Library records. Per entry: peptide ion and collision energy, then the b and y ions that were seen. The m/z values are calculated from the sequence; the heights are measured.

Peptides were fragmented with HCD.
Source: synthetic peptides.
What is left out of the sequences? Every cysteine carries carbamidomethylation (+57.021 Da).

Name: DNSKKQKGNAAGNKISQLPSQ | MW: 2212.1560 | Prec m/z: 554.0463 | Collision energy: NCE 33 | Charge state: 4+
mz=147.076 int=100 [y1]
mz=230.077 int=12 [b2]
mz=234.108 int=49 [y2]
mz=317.109 int=2 [b3]
mz=331.161 int=63 [y3]
mz=415.230 int=10 [b7^2+]
mz=443.741 int=4 [b8^2+]
mz=444.245 int=8 [y4]
mz=481.255 int=4 [b14^3+]
mz=500.762 int=9 [b9^2+]
mz=518.950 int=14 [b15^3+]
mz=536.281 int=20 [b10^2+]
mz=547.960 int=9 [b16^3+]
mz=571.799 int=23 [b11^2+]
mz=572.304 int=9 [y5]
mz=573.299 int=10 [b5]
mz=590.647 int=14 [b17^3+]
mz=600.310 int=8 [b12^2+]
mz=607.330 int=11 [y12^2+]
mz=628.341 int=38 [b18^3+]
mz=657.331 int=26 [b13^2+]
mz=660.692 int=13 [b19^3+]
mz=689.703 int=12 [b20^3+]
mz=701.358 int=5 [b6]
mz=721.379 int=28 [b14^2+]
mz=777.921 int=25 [b15^2+]
mz=821.437 int=6 [b16^2+]
mz=885.466 int=15 [b17^2+]
mz=886.474 int=5 [b8]
mz=942.008 int=15 [b18^2+]
mz=1142.591 int=3 [b11]

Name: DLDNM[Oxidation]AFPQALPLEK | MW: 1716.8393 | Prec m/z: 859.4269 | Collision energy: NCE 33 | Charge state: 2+
mz=147.113 int=4 [y1]
mz=229.118 int=6 [b2]
mz=276.155 int=13 [y2]
mz=344.145 int=5 [b3]
mz=389.239 int=5 [y3]
mz=448.266 int=2 [y8^2+]
mz=458.188 int=4 [b4]
mz=486.292 int=100 [y4]
mz=557.319 int=4 [y10^2+]
mz=599.376 int=11 [y5]
mz=605.224 int=7 [b5]
mz=670.413 int=7 [y6]
mz=676.261 int=3 [b6]
mz=798.472 int=2 [y7]
mz=823.329 int=2 [b7]
mz=895.525 int=47 [y8]
mz=1042.593 int=8 [y9]
mz=1113.630 int=6 [y10]

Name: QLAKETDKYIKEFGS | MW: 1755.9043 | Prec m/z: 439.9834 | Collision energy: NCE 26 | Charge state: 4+
mz=106.050 int=100 [y1]
mz=163.071 int=24 [y2]
mz=242.150 int=5 [b2]
mz=310.140 int=5 [y3]
mz=313.187 int=3 [b3]
mz=340.684 int=5 [y6^2+]
mz=422.216 int=14 [y7^2+]
mz=439.182 int=3 [y4]
mz=482.249 int=16 [y12^3+]
mz=486.263 int=14 [y8^2+]
mz=505.928 int=46 [y13^3+]
mz=539.282 int=16 [b9^2+]
mz=543.622 int=27 [y14^3+]
mz=543.777 int=19 [y9^2+]
mz=551.294 int=16 [b14^3+]
mz=567.277 int=46 [y5]
mz=594.301 int=35 [y10^2+]
mz=595.824 int=8 [b10^2+]
mz=658.822 int=19 [y11^2+]
mz=680.361 int=35 [y6]
mz=722.870 int=5 [y12^2+]
mz=758.388 int=3 [y13^2+]
mz=843.425 int=14 [y7]

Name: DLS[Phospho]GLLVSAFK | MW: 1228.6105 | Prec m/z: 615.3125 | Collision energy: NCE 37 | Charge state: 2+
mz=147.113 int=45 [y1]
mz=229.118 int=23 [b2]
mz=294.181 int=62 [y2]
mz=365.218 int=32 [y3]
mz=396.117 int=4 [b3]
mz=452.250 int=100 [y4]
mz=453.138 int=5 [b4]
mz=551.319 int=68 [y5]
mz=566.222 int=3 [b5]
mz=664.403 int=91 [y6]
mz=777.487 int=18 [y7]
mz=834.508 int=19 [y8]
mz=1001.507 int=6 [y9]

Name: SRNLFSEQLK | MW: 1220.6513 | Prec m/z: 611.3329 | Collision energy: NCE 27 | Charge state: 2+
mz=147.113 int=76 [y1]
mz=244.140 int=8 [b2]
mz=260.197 int=54 [y2]
mz=353.188 int=3 [b6^2+]
mz=358.183 int=5 [b3]
mz=388.255 int=19 [y3]
mz=417.709 int=12 [b7^2+]
mz=471.267 int=13 [b4]
mz=481.738 int=25 [b8^2+]
mz=517.298 int=6 [y4]
mz=538.280 int=12 [b9^2+]
mz=567.817 int=2 [y9^2+]
mz=604.330 int=25 [y5]
mz=618.336 int=43 [b5]
mz=705.368 int=20 [b6]
mz=751.398 int=15 [y6]
mz=834.410 int=61 [b7]
mz=864.483 int=7 [y7]
mz=962.469 int=100 [b8]
mz=978.525 int=13 [y8]
mz=1075.553 int=71 [b9]

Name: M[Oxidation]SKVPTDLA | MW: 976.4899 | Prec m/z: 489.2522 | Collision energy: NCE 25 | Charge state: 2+
mz=203.139 int=19 [y2]
mz=235.075 int=4 [b2]
mz=318.166 int=2 [y3]
mz=330.673 int=1 [b6^2+]
mz=363.170 int=4 [b3]
mz=388.186 int=52 [b7^2+]
mz=444.728 int=40 [b8^2+]
mz=462.238 int=24 [b4]
mz=516.266 int=11 [y5]
mz=615.335 int=2 [y6]
mz=660.339 int=7 [b6]
mz=743.430 int=2 [y7]
mz=775.365 int=100 [b7]
mz=830.462 int=2 [y8]
mz=888.450 int=7 [b8]

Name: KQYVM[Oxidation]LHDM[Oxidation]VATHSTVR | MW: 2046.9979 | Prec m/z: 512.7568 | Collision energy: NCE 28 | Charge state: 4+
mz=175.119 int=18 [y1]
mz=300.167 int=24 [y5^2+]
mz=375.235 int=18 [y3]
mz=458.739 int=12 [b7^2+]
mz=462.267 int=88 [y4]
mz=509.261 int=24 [y9^2+]
mz=510.578 int=12 [y13^3+]
mz=566.774 int=24 [y10^2+]
mz=589.770 int=12 [b9^2+]
mz=597.955 int=59 [y15^3+]
mz=599.326 int=24 [y5]
mz=635.304 int=100 [y11^2+]
mz=639.305 int=12 [b10^2+]
mz=640.642 int=24 [y16^3+]
mz=666.328 int=12 [b5]
mz=674.823 int=18 [b11^2+]
mz=691.846 int=12 [y12^2+]
mz=700.374 int=12 [y6]
mz=725.347 int=18 [b12^2+]
mz=765.364 int=12 [y13^2+]
mz=771.411 int=12 [y7]
mz=814.898 int=6 [y14^2+]

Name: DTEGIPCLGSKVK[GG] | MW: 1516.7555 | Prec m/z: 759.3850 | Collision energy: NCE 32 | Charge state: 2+
mz=217.082 int=15 [b2]
mz=261.156 int=7 [y1]
mz=346.124 int=6 [b3]
mz=360.224 int=5 [y2]
mz=403.146 int=47 [b4]
mz=488.319 int=7 [y3]
mz=501.774 int=26 [y8^2+]
mz=516.230 int=6 [b5]
mz=575.351 int=6 [y4]
mz=632.373 int=16 [y5]
mz=745.457 int=13 [y6]
mz=905.487 int=8 [y7]
mz=1002.540 int=100 [y8]
mz=1115.624 int=1 [y9]
mz=1172.646 int=2 [y10]

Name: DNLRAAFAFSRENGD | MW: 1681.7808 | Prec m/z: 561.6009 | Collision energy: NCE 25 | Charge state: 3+
mz=134.045 int=32 [y1]
mz=191.066 int=21 [y2]
mz=230.077 int=10 [b2]
mz=285.653 int=3 [b5^2+]
mz=305.109 int=3 [y3]
mz=321.172 int=15 [b6^2+]
mz=339.146 int=2 [y6^2+]
mz=343.161 int=1 [b3]
mz=394.706 int=23 [b7^2+]
mz=412.680 int=43 [y7^2+]
mz=430.225 int=30 [b8^2+]
mz=434.152 int=1 [y4]
mz=448.199 int=11 [y8^2+]
mz=499.262 int=4 [b4]
mz=503.759 int=5 [b9^2+]
mz=521.733 int=5 [y9^2+]
mz=547.275 int=4 [b10^2+]
mz=570.299 int=9 [b5]
mz=590.253 int=19 [y5]
mz=625.325 int=15 [b11^2+]
mz=641.337 int=70 [b6]
mz=670.821 int=7 [y12^2+]
mz=677.285 int=100 [y6]
mz=689.847 int=16 [b12^2+]
mz=727.363 int=15 [y13^2+]
mz=746.868 int=44 [b13^2+]
mz=775.379 int=35 [b14^2+]
mz=784.384 int=2 [y14^2+]
mz=788.405 int=91 [b7]
mz=824.353 int=100 [y7]
mz=859.442 int=92 [b8]
mz=895.390 int=33 [y8]
mz=1006.510 int=4 [b9]
mz=1042.459 int=5 [y9]

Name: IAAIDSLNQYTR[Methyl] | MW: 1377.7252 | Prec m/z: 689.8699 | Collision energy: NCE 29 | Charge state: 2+
mz=185.128 int=46 [b2]
mz=189.135 int=6 [y1]
mz=256.166 int=56 [b3]
mz=369.250 int=4 [b4]
mz=453.246 int=5 [y3]
mz=484.277 int=4 [b5]
mz=581.304 int=6 [y4]
mz=695.347 int=34 [y5]
mz=808.431 int=13 [y6]
mz=895.463 int=37 [y7]
mz=1010.490 int=100 [y8]
mz=1123.574 int=34 [y9]
mz=1194.611 int=33 [y10]

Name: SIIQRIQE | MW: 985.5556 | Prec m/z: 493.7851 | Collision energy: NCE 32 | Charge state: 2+
mz=148.060 int=3 [y1]
mz=201.123 int=21 [b2]
mz=393.727 int=5 [y6^2+]
mz=545.304 int=13 [y4]
mz=598.367 int=10 [b5]
mz=673.363 int=52 [y5]
mz=711.451 int=4 [b6]
mz=786.447 int=100 [y6]
mz=839.510 int=3 [b7]

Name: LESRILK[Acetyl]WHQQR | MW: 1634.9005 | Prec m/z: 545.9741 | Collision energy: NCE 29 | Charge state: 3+
mz=175.119 int=19 [y1]
mz=243.134 int=22 [b2]
mz=284.651 int=48 [y4^2+]
mz=303.178 int=19 [y2]
mz=330.166 int=3 [b3]
mz=377.691 int=17 [y5^2+]
mz=431.236 int=71 [y3]
mz=441.774 int=14 [b7^2+]
mz=462.744 int=13 [y6^2+]
mz=486.267 int=4 [b4]
mz=519.286 int=3 [y7^2+]
mz=534.814 int=7 [b8^2+]
mz=568.295 int=100 [y4]
mz=575.828 int=4 [y8^2+]
mz=599.351 int=10 [b5]
mz=603.343 int=22 [b9^2+]
mz=667.372 int=13 [b10^2+]
mz=697.394 int=85 [y10^2+]
mz=712.435 int=23 [b6]
mz=731.402 int=14 [b11^2+]
mz=754.374 int=54 [y5]
mz=761.916 int=93 [y11^2+]
mz=882.541 int=42 [b7]
mz=924.480 int=10 [y6]
mz=1068.620 int=25 [b8]

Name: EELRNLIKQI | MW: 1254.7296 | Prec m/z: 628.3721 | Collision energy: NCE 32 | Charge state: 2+
mz=132.102 int=3 [y1]
mz=259.092 int=4 [b2]
mz=260.160 int=20 [y2]
mz=378.206 int=6 [b6^2+]
mz=388.255 int=17 [y3]
mz=498.795 int=3 [b8^2+]
mz=499.329 int=5 [y8^2+]
mz=528.278 int=6 [b4]
mz=562.825 int=67 [b9^2+]
mz=563.851 int=3 [y9^2+]
mz=642.321 int=9 [b5]
mz=755.405 int=31 [b6]
mz=868.489 int=98 [b7]
mz=996.584 int=100 [b8]